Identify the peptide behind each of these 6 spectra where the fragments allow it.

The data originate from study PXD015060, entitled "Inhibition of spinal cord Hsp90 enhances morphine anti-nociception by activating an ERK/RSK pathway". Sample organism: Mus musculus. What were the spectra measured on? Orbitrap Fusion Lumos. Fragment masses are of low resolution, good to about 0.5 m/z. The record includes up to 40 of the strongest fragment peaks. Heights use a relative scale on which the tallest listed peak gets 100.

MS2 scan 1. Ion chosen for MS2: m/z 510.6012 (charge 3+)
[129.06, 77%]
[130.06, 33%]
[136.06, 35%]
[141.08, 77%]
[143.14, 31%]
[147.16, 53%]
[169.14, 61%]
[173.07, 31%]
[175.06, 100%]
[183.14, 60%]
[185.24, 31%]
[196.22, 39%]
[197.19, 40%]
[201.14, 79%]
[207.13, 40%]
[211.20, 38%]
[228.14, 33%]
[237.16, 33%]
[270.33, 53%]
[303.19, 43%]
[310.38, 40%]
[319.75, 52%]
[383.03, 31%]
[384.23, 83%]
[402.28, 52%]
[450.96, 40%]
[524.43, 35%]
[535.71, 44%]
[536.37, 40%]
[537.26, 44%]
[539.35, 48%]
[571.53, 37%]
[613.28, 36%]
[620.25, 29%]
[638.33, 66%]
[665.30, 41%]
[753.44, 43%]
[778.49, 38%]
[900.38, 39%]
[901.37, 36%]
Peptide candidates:
1) INPASM[Oxidation]FDVHVKR (uncertain)
Peak labels: 175.06 (y1) | 384.23 (y3-H2O) | 638.33 (y5) | 402.28 (y3) | 539.35 (y4) | 303.19 (y2) | 753.44 (y6) | 450.96 (y7 2+) | 524.43 (y8 2+) | 228.14 (b2) | 620.25 (y5-H2O)

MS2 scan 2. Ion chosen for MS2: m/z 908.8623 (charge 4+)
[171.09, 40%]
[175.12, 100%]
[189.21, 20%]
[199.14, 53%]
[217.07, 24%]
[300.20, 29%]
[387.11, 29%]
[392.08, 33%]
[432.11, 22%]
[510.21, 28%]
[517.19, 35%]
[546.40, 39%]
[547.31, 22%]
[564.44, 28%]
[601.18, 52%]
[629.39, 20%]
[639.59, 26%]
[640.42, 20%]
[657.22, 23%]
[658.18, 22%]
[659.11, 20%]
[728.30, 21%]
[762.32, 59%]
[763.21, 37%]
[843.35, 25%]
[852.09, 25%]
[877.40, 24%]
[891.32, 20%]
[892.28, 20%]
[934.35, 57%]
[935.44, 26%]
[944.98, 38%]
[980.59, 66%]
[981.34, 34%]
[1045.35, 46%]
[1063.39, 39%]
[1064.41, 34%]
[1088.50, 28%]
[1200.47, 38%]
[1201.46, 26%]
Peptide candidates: none found

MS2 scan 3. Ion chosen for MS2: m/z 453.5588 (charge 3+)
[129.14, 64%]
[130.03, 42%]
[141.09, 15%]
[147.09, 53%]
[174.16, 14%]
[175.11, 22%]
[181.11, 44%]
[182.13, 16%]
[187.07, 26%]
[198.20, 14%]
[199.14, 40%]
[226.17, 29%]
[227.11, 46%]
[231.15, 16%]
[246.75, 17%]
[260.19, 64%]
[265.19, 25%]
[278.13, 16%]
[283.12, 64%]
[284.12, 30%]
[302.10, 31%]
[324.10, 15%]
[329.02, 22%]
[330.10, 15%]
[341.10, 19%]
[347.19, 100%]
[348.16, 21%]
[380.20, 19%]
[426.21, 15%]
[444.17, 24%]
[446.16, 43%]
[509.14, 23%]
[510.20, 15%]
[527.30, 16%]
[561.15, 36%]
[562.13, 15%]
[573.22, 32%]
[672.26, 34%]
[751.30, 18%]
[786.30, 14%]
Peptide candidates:
1) KAM[Oxidation]PEPQDGELK (secure)
Mods: oxidation on M3
Calculated monoisotopic mass: 1357.6548 Da
Source protein: Synaptic vesicle membrane protein VAT-1 homolog-like (Vat1l, Q80TB8)
Peak labels: 347.19 (b3) | 260.19 (y2) | 129.14 (y1-H2O) | 147.09 (y1) | 446.16 (y4) | 561.15 (y5) | 573.22 (b5) | 444.17 (b4) | 329.02 (b3-H2O) | 426.21 (b4-H2O) | 562.13 (y5 isotope) | 786.30 (y7) | 174.16 (b3 2+)

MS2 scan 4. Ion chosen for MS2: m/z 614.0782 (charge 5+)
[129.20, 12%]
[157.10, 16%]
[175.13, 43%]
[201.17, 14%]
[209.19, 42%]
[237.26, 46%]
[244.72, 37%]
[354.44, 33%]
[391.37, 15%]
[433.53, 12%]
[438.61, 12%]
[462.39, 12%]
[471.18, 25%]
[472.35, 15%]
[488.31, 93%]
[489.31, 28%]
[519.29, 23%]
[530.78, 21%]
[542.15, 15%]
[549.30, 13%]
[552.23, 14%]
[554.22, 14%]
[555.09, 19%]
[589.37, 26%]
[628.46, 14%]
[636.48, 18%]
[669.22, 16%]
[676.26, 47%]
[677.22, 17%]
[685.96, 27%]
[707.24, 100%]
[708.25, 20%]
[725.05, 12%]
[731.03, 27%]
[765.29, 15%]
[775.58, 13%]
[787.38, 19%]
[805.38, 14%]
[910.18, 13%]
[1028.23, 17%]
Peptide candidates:
1) HVM[Oxidation]SVHASGDASHTARDEVDAAESTPTDR as its M+1 isotope (secure)
Mods: oxidation on M3
Calculated monoisotopic mass: 3064.3541 Da
Source protein: Band 4.1-like protein 3 (Epb41l3, Q9WV92)
Peak labels: 707.24 (b6 or b20 3+) | 488.31 (y4) | 676.26 (y6) | 237.26 (b2) | 175.13 (y1) | 209.19 (a2) | 244.72 (y4 2+) | 354.44 (b6 2+) | 489.31 (y4 isotope) | 731.03 (b21 3+) | 589.37 (y5) | 471.18 (b4) | 519.29 (b10 2+) | 555.09 (b11 2+) | 787.38 (y7-H2O or y23 3+) | 677.22 (y6 isotope) | 157.10 (y1-H2O) | 391.37 (y3) | 805.38 (y7) | 552.23 (b5-H2O) | 433.53 (b8 2+)

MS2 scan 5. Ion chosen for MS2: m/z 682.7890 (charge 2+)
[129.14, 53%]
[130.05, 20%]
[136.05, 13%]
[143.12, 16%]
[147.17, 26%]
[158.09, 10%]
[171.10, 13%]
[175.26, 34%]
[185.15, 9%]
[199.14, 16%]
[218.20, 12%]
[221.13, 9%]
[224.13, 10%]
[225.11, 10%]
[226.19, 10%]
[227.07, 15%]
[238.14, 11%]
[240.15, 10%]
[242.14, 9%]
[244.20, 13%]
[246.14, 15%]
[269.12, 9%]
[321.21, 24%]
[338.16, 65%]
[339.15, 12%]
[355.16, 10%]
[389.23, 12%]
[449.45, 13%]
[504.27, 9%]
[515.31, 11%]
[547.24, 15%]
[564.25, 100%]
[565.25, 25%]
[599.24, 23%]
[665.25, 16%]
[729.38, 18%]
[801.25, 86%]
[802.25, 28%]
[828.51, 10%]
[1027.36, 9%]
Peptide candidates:
1) [Gln->pyro-Glu]-QSREDSDPEYR (secure)
Mods: cyclisation to pyroglutamate on the N-terminus
Calculated monoisotopic mass: 1363.5640 Da
Source protein: WD repeat-containing protein 7 (Wdr7, Q920I9)
Peak labels: 564.25 (y4) | 801.25 (b7) | 338.16 (y2) | 175.26 (y1) | 802.25 (b7 isotope) | 565.25 (y4 isotope) | 321.21 (y2-NH3) | 599.24 (b5) | 199.14 (b2) | 547.24 (y4-NH3) | 171.10 (a2) | 136.05 (imm Y) | 158.09 (y1-NH3) | 355.16 (b3) | 1027.36 (b9)

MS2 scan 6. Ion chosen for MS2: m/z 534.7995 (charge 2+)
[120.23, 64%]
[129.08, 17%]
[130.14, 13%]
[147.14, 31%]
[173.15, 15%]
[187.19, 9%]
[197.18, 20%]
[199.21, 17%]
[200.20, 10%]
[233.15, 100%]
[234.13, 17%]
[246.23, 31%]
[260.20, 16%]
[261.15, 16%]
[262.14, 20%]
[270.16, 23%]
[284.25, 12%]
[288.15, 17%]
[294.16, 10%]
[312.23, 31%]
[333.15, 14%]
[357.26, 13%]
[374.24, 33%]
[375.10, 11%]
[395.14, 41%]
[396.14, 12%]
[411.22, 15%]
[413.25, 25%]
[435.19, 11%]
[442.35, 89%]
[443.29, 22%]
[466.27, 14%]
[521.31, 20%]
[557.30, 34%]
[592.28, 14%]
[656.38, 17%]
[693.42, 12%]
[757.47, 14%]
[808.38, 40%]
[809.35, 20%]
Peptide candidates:
1) [Ammonia-loss]-QSLTVDPVVK (secure)
Mods: ammonia loss on the N-terminus
Calculated monoisotopic mass: 1067.5863 Da
Source protein: Heat shock 70 kDa protein 4 (Hspa4, Q61316)
Peak labels: 442.35 (y4) | 395.14 (b4-H2O) | 557.30 (y5) | 246.23 (y2) | 312.23 (b3) | 147.14 (y1) | 413.25 (b4) | 443.29 (y4 isotope) | 656.38 (y6) | 129.08 (y1-H2O) | 199.21 (b2) | 757.47 (y7) | 284.25 (a3) | 294.16 (b3-H2O)